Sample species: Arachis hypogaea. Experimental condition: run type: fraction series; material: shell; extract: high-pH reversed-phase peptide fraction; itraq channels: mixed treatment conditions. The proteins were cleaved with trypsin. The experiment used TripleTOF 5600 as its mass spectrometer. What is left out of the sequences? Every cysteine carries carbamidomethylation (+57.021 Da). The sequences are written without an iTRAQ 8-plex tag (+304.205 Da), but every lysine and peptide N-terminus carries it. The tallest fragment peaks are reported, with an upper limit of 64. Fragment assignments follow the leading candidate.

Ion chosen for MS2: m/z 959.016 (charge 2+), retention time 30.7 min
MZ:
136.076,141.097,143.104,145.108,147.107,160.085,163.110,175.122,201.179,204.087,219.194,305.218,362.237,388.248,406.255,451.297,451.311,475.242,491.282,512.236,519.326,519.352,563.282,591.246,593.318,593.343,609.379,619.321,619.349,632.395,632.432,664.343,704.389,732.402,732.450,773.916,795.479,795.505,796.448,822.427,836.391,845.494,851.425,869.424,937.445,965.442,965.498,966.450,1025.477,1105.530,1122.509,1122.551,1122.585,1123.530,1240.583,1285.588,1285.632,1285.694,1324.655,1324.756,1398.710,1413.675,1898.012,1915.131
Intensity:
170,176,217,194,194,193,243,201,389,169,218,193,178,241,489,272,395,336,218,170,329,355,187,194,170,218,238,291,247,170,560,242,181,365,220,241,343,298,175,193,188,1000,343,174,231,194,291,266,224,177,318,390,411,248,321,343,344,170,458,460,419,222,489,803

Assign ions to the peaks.
632.432 → b(3)
406.255 → b(1)
1398.710 → y(12)
1122.551 → y(10)
519.352 → b(2)
851.425 → y(7)
795.479 → b(4)
1285.588 → y(11)
1025.477 → y(9)
593.343 → y(5)
175.122 → y(1)
1105.530 → y(10)-NH3
136.076 → Imm-Y

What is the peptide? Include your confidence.
TLLYPSSEEGLTFR (prob. 99%)

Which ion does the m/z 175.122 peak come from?
m/z 175.122 corresponds to y(1), i.e. the last residue (R), charge 1+.